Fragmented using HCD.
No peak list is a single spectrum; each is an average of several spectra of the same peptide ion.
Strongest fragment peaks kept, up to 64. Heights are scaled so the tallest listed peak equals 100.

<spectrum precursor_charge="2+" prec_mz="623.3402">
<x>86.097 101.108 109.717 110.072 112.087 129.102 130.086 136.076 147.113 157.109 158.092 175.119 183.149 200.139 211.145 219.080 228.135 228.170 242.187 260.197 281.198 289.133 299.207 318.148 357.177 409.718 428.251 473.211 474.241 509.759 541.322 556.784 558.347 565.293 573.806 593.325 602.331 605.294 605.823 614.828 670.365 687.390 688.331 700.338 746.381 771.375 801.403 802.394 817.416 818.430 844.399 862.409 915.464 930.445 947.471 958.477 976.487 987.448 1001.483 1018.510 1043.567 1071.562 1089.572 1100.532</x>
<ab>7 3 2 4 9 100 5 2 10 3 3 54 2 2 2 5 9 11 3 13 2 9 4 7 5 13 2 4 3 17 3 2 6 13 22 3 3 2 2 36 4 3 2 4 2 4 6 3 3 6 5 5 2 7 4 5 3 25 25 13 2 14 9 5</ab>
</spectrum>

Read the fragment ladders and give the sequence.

Precursor: m/z 623.3402; charge: 2+; neutral mass: 1244.666 Da.

y series from the C-terminal end, starting value H2O + H+ (19.018):
y1 175.119: +156.101 = R
y(n) 558.347: +383.228 = a gap that this step does not resolve
y(n) 687.390: +129.043 = E
y(n) 818.430: +131.040 = M
y(n) 947.471: +129.041 = E
y(n) 1018.510: +71.039 = A
Remaining mass between the last y ion and MH+: 227.16 = a gap consistent with K + V

The b series is read from the N-terminus and starts from a proton (1.007):
b2 228.170: +227.163 = a gap consistent with K + V
b3 299.207: +71.037 = A
b4 428.251: +129.044 = E
b6 688.331: +260.080 = a gap consistent with E + M
b8 915.464: +227.133 = a gap consistent with A + R, or L/I + N, or Q + V
b9 1071.562: +156.098 = R
The gap from the last b ion to the whole peptide (MH+, less water) is 156.10, which corresponds to R

Sequence with mass gaps: [227.163 Da]AEME[227.133 Da]RR.

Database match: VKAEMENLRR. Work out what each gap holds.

The gap of 227.163 is VK, calculated 227.163.
The gap of 227.133 is NL, calculated 227.127.
Calculated mass 1244.666 Da; observed 1244.666 Da.

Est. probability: 0.99
Matched peaks: immonium L/I 86.097; immonium K 101.108; immonium R-17 112.087; y1-18 157.109; y1-17 158.092; y1 175.119; KA internal 200.139; b2-17 211.145; NL internal 228.135; b2 228.170; b3-18 281.198; b3 299.207; ENL internal 357.177; y6^2 409.718; b4 428.251; y7^2 474.241; y8^2 509.759; y4-17 541.322; y4 558.347; y9-17^2 565.293; y9^2 573.806; prec-17^2 614.828; y5-17 670.365; y5 687.390; b6 688.331; y6-17 801.403; y6-17 13C 802.394; y6 818.430; b8 915.464; y7-17 930.445; y7 947.471; y8-17 1001.483; y8 1018.510; a9 1043.567; b9 1071.562